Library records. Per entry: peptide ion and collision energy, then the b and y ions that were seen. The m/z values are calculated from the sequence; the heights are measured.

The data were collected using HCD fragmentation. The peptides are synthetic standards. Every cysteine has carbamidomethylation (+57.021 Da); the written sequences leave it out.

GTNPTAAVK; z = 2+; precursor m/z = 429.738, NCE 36
-----
147.113 [649] y1+
159.076 [300] b2+
246.181 [390] y2+
273.119 [20] b3+
293.682 [400] y6++
317.218 [440] y3+
388.255 [430] y4+
489.303 [400] y5+
586.356 [999] y6+
700.399 [140] y7+
-----

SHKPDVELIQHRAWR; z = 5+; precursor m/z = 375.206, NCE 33
-----
175.119 [467] y1+
225.098 [500] b2+
242.470 [65] y5+++
283.140 [130] b5++
294.672 [141] y4++
322.851 [22] y7+++
332.674 [185] b6++
353.193 [130] b3+
361.198 [130] y2+
363.201 [901] y5++
397.196 [239] b7++
427.231 [999] y6++
432.235 [369] y3+
453.738 [119] b8++
483.773 [358] y7++
540.315 [174] y8++
565.273 [130] b5+
588.336 [33] y4+
604.836 [87] y9++
654.370 [22] y10++
664.341 [98] b6+
711.884 [33] y11++
793.384 [228] b7+
906.468 [54] b8+
-----

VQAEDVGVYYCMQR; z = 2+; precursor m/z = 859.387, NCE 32
-----
175.119 [130] y1+
228.134 [639] b2+
299.171 [210] b3+
303.178 [50] y2+
428.214 [30] b4+
434.218 [60] y3+
543.241 [90] b5+
594.249 [140] y4+
642.309 [20] b6+
699.331 [30] b7+
757.312 [210] y5+
920.375 [549] y6+
1019.444 [150] y7+
1076.465 [999] y8+
1175.534 [330] y9+
1290.561 [270] y10+
1419.603 [180] y11+
1490.640 [460] y12+
-----

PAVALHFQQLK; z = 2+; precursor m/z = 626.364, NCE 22
-----
147.113 [390] y1+
169.097 [280] b2+
260.197 [180] y2+
268.166 [400] b3+
339.203 [450] b4+
388.255 [80] y3+
452.287 [400] b5+
496.769 [340] b9++
516.314 [230] y4+
542.319 [639] y9++
553.311 [210] b10++
577.838 [250] y10++
589.346 [320] b6+
663.382 [330] y5+
736.414 [60] b7+
800.441 [999] y6+
913.525 [450] y7+
984.562 [490] y8+
992.531 [220] b9+
1083.631 [110] y9+
1105.615 [250] b10+
-----

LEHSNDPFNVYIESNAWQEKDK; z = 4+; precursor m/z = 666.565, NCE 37
-----
147.113 [250] y1+
243.134 [160] b2+
262.140 [190] y2+
348.651 [100] b6++
380.193 [200] b3+
390.235 [180] y3+
397.177 [110] b7++
452.730 [50] y7++
467.225 [90] b4+
470.712 [70] b8++
509.751 [70] y8++
519.277 [200] y4+
527.733 [60] b9++
553.267 [140] y9++
577.267 [50] b10++
581.268 [120] b5+
617.789 [170] y10++
647.336 [260] y5+
674.331 [160] y11++
696.295 [999] b6+
755.862 [160] y12++
793.348 [300] b7+
833.415 [300] y6+
862.418 [40] y14++
904.452 [210] y7+
940.416 [200] b8+
1018.495 [160] y8+
1054.459 [220] b9+
1105.527 [400] y9+
1153.527 [60] b10+
1201.556 [60] b20++
1234.570 [390] y10+
1347.654 [70] y11+
-----